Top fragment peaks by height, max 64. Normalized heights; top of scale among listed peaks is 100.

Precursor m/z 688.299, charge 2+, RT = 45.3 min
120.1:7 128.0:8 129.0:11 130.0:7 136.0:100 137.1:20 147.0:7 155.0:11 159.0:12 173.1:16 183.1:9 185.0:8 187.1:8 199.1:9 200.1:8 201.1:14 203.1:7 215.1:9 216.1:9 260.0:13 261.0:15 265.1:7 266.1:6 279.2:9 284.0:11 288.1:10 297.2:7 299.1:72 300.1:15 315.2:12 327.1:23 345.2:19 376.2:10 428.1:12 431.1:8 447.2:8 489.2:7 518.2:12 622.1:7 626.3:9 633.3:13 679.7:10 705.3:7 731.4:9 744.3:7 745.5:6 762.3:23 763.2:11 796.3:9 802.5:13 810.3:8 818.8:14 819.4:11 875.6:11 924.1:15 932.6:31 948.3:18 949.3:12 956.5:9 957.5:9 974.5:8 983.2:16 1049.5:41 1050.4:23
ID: YYTWEDAYEK[+8.0142]
Posterior probability: 0.99
Other candidates: none
Monoisotopic mass: 1374.5859 Da
Intensity explained: 34%
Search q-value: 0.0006
From protein: Oligomycin resistance ATP-dependent permease YOR1 (YOR1, P53049)
Protein's organism: Saccharomyces cerevisiae
Order not fixed by the main ion series: none
Peak annotations: 155.0 y1 +K[+8.0142]; 284.0 y2 +E; 447.2 y3 +Y; 518.2 y4 +A; 633.3 y5 +D; 762.3 y6 +E; 948.3 y7 +W; 1049.5 y8 +T; 327.1 b2 +YY; 428.1 b3 +T; 744.3 y6-H2O; 299.1 a2; 159.0 Imm-W; 763.2 y6 13C; 949.3 y7 13C; 1050.4 y8 13C

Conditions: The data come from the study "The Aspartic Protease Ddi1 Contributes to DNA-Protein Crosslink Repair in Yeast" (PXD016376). Source species: Saccharomyces cerevisiae. Sample conditions: material: chromatin fraction. For digestion, trypsin was used. The measurements used Orbitrap Fusion as the mass spectrometer and HCD for fragmentation. MS2 resolution: low (0.5 m/z tolerance).